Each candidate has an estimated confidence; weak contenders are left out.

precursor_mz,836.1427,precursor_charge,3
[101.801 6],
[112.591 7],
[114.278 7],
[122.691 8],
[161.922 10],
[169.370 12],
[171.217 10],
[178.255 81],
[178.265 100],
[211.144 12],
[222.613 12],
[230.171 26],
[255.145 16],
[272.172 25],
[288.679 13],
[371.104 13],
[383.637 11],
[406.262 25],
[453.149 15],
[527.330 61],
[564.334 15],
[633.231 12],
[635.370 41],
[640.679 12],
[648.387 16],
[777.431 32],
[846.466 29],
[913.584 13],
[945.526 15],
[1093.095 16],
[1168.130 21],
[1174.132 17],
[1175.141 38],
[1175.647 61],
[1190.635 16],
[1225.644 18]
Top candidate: [TMTpro]-TLEELANDIK[TMTpro]EDAIAPR (good)
Mods: a TMTpro tag on the N-terminus and a TMTpro tag on K10
Theoretical neutral mass: 2505.3936 Da
Explained intensity: 21%
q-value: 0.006
Protein match: Endothelial cell-selective adhesion molecule (Esam, Q925F2)
Protein positions: 280-296
Observed mass: 2505.406 Da
Order taken from the database: L2-E3, L5-D12, A13-A15, P16-R17
Ion assignments:
272.172,y2 +PR
527.330,y5 +AIA
406.262,b1 +[TMTpro]-T
648.387,b3 +LE
777.431,b4 +E
255.145,y2-NH3

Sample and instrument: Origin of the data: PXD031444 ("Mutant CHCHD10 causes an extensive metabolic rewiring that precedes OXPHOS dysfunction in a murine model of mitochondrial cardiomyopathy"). In terms of species, the sample is from Mus musculus. The sample: material: heart. Digest: trypsin. Acquisition: HCD on Orbitrap Fusion Lumos.